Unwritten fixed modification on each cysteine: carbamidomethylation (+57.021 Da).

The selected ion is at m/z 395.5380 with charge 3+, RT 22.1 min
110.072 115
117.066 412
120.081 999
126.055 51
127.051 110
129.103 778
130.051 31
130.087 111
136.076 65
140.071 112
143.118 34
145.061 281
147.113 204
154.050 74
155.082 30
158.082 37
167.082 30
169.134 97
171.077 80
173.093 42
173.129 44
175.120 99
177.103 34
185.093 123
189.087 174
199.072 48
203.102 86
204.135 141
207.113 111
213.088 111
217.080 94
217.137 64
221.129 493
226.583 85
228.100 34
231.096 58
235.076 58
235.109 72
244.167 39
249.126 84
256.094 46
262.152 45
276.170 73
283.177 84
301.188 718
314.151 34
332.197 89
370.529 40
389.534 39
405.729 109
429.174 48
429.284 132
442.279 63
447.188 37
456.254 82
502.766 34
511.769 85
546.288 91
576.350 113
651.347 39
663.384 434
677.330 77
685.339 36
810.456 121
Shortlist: {"GSETFSFKPGK": "99%"}
Mods: none
Calculated monoisotopic mass: 1183.5873 Da
Precursor mass error: +4.1 ppm
Explained intensity: 78%
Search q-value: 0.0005
Protein's organism: Arabidopsis thaliana
Cleavage: one end was not made by the enzyme
Order not fixed by the main ion series: G1-S2
Peak annotations:
120.081 → imm(F)
129.103 → y1-H2O
301.188 → y3
221.129 → int TF-CO
663.384 → y6
117.066 → a2
145.061 → b2
147.113 → y1
189.087 → int SE-CO
204.135 → y2
429.284 → y4
810.456 → y7
576.350 → y5
213.088 → int ET-H2O
207.113 → int FS-CO
130.087 → y1-NH3
127.051 → b2-H2O
405.729 → y7^2
217.080 → int SE
332.197 → y6^2
203.102 → int ET-CO
511.769 → y9-H2O^2
249.126 → int TF
283.177 → y3-H2O
456.254 → y8^2
276.170 → int FK
235.109 → int FS
231.096 → int ET
199.072 → int SE-H2O
256.094 → b3-H2O
389.534 → parent-H2O^3
155.082 → int PG

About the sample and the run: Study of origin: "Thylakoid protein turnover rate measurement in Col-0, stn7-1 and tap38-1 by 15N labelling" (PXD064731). Sampled organism(s): Arabidopsis thaliana. Experimental condition: strain: Col-0; genotype: wild type; treatment: 15N metabolic labelling. The digest was prepared with trypsin. Note that the data were acquired on Orbitrap Exploris 240 with HCD fragmentation.